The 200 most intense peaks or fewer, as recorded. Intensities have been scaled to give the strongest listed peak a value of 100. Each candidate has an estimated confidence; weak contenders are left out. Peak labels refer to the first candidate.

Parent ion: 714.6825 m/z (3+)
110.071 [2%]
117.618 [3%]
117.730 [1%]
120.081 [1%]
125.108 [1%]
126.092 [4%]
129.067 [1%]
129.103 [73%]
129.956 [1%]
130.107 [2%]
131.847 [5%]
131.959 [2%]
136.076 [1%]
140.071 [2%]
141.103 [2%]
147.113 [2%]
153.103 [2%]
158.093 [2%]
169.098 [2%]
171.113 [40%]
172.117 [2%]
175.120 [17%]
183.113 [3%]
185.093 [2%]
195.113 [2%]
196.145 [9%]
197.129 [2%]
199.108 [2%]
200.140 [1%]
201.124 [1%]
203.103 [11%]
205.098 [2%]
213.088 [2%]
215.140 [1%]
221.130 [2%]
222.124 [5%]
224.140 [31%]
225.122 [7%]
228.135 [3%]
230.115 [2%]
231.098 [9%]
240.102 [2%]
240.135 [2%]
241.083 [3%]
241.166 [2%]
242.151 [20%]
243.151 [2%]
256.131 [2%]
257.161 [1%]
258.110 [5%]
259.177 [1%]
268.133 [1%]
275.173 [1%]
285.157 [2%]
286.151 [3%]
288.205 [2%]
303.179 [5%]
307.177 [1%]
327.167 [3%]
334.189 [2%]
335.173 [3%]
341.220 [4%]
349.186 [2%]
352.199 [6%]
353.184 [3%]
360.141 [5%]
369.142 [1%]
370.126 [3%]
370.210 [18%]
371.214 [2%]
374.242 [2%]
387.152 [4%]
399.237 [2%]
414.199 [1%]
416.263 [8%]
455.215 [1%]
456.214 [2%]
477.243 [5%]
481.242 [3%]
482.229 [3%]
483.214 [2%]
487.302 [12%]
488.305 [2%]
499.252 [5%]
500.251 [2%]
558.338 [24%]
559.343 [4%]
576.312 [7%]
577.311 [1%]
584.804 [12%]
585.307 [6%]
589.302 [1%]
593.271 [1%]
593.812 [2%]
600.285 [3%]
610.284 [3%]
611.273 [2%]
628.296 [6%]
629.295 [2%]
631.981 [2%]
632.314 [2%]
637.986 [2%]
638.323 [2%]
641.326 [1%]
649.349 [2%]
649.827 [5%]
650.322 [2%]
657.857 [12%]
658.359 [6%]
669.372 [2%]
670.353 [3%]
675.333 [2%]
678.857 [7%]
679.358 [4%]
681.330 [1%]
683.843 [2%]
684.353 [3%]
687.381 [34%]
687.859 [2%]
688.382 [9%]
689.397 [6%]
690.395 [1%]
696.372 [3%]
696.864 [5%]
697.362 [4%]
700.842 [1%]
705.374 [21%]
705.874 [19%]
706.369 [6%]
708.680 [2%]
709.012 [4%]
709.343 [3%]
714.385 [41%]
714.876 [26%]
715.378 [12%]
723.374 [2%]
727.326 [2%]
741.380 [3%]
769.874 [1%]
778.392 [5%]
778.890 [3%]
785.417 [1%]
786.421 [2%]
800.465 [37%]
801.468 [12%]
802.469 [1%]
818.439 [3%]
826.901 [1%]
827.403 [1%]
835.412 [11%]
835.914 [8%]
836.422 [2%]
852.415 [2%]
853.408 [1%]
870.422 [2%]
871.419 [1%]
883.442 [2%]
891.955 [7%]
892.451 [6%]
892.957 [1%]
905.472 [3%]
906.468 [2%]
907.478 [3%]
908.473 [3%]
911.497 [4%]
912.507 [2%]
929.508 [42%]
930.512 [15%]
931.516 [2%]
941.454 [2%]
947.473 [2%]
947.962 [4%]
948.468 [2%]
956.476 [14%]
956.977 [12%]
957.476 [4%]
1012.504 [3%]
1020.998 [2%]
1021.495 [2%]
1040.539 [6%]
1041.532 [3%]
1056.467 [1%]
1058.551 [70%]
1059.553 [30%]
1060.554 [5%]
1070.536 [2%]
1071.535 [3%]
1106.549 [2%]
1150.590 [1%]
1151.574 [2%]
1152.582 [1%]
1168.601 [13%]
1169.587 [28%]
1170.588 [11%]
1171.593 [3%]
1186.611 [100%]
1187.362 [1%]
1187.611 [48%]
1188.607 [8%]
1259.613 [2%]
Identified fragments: none
Candidates: no confident match
Observed mass: 2141.026 Da

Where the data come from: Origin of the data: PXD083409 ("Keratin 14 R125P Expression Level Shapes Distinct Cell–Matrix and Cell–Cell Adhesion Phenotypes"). The sample comes from Homo sapiens. Sample conditions: material: integrin adhesion complexes from keratinocytes; time: 72 h culture; extract: DTBP-crosslinked integrin adhesion complex isolation, in-gel trypsin digestion. Digest: trypsin. Run on Q Exactive HF.